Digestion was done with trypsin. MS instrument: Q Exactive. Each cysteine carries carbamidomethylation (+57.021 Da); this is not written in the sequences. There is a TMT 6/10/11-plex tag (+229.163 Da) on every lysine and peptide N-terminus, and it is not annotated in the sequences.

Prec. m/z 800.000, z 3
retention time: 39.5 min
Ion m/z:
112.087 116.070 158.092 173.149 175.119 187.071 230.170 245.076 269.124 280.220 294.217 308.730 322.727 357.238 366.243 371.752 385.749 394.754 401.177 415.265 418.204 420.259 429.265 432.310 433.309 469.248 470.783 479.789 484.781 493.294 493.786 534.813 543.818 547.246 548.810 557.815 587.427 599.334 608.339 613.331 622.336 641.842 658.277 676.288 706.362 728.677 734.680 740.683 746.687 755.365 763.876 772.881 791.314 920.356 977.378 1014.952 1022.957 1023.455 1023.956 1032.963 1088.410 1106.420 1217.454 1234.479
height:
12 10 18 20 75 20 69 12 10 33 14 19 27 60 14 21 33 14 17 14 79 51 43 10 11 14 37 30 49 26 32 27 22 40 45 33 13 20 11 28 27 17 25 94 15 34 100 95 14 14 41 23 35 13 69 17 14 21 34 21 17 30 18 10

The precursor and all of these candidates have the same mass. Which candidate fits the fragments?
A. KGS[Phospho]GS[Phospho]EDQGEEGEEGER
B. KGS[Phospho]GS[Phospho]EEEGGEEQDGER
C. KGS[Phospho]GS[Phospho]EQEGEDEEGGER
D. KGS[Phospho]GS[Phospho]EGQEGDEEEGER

Choice C, KGS[Phospho]GS[Phospho]EQEGEDEEGGER.

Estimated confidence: 0.99
Explained peaks: [(112.087, "imm R-17"), (158.092, "y1-17"), (175.119, "y1"), (230.170, "tag ion"), (294.217, "b1^2+"), (322.727, "b2^2+"), (357.238, "b3-98^2+"), (385.749, "b4-98^2+"), (401.177, "y4-17"), (418.204, "y4"), (469.248, "b5-98^2+"), (547.246, "y5"), (587.427, "b1"), (658.277, "y6-18"), (676.288, "y6"), (791.314, "y7"), (920.356, "y8"), (977.378, "y9"), (1088.410, "y10-18"), (1106.420, "y10"), (1217.454, "y11-17"), (1234.479, "y11")]